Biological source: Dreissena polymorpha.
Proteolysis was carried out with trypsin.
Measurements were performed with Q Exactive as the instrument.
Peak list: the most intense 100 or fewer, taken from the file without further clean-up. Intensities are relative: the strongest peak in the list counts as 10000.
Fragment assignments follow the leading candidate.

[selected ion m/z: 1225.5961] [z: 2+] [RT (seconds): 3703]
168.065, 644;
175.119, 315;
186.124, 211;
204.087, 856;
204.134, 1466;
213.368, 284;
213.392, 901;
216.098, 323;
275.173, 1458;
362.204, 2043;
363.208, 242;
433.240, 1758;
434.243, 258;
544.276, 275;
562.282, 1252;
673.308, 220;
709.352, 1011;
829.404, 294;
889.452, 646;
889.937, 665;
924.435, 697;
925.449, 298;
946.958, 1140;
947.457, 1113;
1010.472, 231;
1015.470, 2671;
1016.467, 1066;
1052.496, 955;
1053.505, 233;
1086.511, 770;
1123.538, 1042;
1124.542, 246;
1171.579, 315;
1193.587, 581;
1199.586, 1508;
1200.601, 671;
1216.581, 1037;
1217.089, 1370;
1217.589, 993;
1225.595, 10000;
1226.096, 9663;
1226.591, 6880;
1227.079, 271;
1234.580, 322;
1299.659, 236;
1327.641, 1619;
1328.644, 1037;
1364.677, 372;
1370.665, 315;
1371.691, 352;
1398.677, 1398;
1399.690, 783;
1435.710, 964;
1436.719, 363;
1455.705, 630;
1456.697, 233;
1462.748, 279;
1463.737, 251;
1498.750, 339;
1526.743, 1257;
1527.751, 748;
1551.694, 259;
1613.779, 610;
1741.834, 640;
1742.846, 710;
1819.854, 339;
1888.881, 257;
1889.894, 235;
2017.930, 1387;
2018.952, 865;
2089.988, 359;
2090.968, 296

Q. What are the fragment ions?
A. y2-18 at 186.124, y2 at 204.134, SQ internal at 216.098, y3 at 275.173, y4 at 362.204, y4 isotope at 363.208, y5 at 433.240, y5 isotope at 434.243, y6-18 at 544.276, y6 at 562.282, b6 at 673.308, y7 at 709.352, b7 at 829.404, y18^2+ at 889.452, y9 at 924.435, y19^2+ at 946.958, y19^2+ isotope at 947.457, b9 at 1015.470, b9 isotope at 1016.467, y11 at 1052.496, y11 isotope at 1053.505, b10 at 1086.511, y12 at 1123.538, y12 isotope at 1124.542, b11 at 1199.586, parent-18^2+ at 1216.581, parent-18^2+ isotope at 1217.089, parent-18^2+ 2nd isotope at 1217.589, parent^2+ at 1225.595, parent^2+ isotope at 1226.096, parent^2+ 2nd isotope at 1226.591, y13-17 at 1234.580, a12 at 1299.659, b12 at 1327.641, b12 isotope at 1328.644, y14 at 1364.677, b13 at 1398.677, b13 isotope at 1399.690, y15 at 1435.710, y15 isotope at 1436.719, b14 at 1455.705, b14 isotope at 1456.697, a15 at 1498.750, b15 at 1526.743, b15 isotope at 1527.751, b16 at 1613.779, b17 at 1741.834, b17 isotope at 1742.846, b18 at 1888.881, b18 isotope at 1889.894, b19 at 2017.930

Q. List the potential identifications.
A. {"ISELDDRADALQAGASQFEASAGK": "99%"}